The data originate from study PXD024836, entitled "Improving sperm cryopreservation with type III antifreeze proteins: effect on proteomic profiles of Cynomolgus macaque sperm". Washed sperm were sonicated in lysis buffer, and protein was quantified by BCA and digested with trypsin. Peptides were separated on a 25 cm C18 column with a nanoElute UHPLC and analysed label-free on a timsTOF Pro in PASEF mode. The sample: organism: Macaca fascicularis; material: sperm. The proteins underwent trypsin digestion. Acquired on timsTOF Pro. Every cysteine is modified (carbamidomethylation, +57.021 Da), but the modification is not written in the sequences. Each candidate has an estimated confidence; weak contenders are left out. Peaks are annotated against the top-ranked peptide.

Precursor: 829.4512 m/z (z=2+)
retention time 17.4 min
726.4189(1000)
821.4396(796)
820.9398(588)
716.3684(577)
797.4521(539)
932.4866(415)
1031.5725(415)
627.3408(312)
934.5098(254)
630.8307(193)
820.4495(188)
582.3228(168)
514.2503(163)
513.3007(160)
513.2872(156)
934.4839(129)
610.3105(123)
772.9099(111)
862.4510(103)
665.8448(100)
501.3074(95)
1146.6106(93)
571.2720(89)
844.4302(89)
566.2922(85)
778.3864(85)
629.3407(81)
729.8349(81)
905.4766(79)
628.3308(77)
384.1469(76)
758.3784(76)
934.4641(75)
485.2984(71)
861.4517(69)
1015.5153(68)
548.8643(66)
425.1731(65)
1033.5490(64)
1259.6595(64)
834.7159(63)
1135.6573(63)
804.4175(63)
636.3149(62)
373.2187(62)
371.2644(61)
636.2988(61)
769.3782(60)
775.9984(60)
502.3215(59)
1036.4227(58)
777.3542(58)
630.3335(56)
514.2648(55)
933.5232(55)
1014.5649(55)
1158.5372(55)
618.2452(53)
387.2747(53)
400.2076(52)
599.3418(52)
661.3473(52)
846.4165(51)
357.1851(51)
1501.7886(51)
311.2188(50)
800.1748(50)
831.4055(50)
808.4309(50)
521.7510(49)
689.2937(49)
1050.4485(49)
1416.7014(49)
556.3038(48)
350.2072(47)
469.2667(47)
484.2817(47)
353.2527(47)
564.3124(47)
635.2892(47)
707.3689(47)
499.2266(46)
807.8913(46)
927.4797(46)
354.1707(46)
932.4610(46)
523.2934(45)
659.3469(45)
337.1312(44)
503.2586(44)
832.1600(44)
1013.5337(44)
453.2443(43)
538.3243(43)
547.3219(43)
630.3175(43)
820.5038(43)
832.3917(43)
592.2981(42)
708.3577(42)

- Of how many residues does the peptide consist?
  Length: 15 residues.

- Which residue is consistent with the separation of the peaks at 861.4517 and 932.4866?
  They sit 71.0349 apart, and that matches alanine (A) (residue mass 71.0371).

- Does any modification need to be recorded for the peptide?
  No, there is none to report.

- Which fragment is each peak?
  y6: 726.4189
precursor-NH3²⁺ iso1: 821.4396
precursor-NH3²⁺: 820.9398
y13²⁺: 716.3684
y7: 797.4521
b9: 932.4866
y9: 1031.5725
b6: 627.3408
y8: 934.5098
precursor-H2O²⁺: 820.4495
b5: 513.3007
b6-NH3: 610.3105
y14²⁺: 772.9099
y12²⁺: 665.8448
y4: 501.3074
b8-NH3: 844.4302
b8: 861.4517
y11: 1259.6595
b12²⁺: 636.3149
y11²⁺: 630.3335
y3: 387.2747
a6: 599.3418
y4-NH3: 484.2817
b7-NH3: 707.3689
internal PQNI: 453.2443

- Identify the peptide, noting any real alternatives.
  ILTANNPHAPQNIVR (0.99)

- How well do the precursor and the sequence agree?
  The computed m/z is 829.4603; the error is therefore -10.9 ppm.

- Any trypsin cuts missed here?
  Zero missed sites.